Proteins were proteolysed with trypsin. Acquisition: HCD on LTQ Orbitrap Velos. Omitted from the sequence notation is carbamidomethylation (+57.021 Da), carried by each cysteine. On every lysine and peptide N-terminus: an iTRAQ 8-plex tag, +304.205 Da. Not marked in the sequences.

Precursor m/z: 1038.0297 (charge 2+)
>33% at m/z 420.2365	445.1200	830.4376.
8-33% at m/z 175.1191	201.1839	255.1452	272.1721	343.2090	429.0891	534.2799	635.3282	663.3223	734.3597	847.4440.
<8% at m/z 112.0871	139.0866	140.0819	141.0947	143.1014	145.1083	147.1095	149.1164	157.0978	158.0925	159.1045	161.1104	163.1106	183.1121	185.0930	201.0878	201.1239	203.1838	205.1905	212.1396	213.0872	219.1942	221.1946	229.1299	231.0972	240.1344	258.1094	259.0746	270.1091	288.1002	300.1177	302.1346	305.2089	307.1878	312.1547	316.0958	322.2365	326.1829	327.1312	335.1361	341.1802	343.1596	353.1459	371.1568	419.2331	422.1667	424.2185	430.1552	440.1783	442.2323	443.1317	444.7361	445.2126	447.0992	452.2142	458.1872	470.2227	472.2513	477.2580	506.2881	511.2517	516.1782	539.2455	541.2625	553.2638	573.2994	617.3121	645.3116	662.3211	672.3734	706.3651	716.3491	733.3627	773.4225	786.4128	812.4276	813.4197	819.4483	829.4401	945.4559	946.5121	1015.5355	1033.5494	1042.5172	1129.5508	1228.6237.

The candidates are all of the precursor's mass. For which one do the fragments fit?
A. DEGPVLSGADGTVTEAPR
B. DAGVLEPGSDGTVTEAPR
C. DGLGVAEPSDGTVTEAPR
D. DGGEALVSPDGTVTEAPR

D, DGGEALVSPDGTVTEAPR.

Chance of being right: 99%
Fragment matches: 112.0871: immonium R-NH3; 157.0978: SP-CO internal; 158.0925: y1-NH3; 175.1191: y1; 183.1121: TV-H2O internal; 185.0930: SP internal; 201.0878: EA internal; 201.1239: TV internal; 213.0872: PD internal; 231.0972: TE internal; 255.1452: y2-NH3; 258.1094: GEA internal; 270.1091: PDG internal; 272.1721: y2; 300.1177: SPD internal; 302.1346: TEA internal; 305.2089: cleaved tag; 326.1829: y3-NH3; 343.2090: y3; 371.1568: PDGT internal; 420.2365: b1; 470.2227: PDGTV internal; 472.2513: y4; 477.2580: b2; 506.2881: a3; 534.2799: b3; 573.2994: y5; 635.3282: a4; 645.3116: b4-H2O; 663.3223: b4; 672.3734: y6; 706.3651: a5; 716.3491: b5-H2O; 734.3597: b5; 773.4225: y7; 812.4276: y8-H2O; 813.4197: y8-NH3; 819.4483: a6; 829.4401: b6-H2O; 830.4376: y8; 847.4440: b6; 945.4559: y9; 946.5121: b7; 1015.5355: b8-H2O; 1033.5494: b8; 1042.5172: y10; 1129.5508: y11; 1228.6237: y12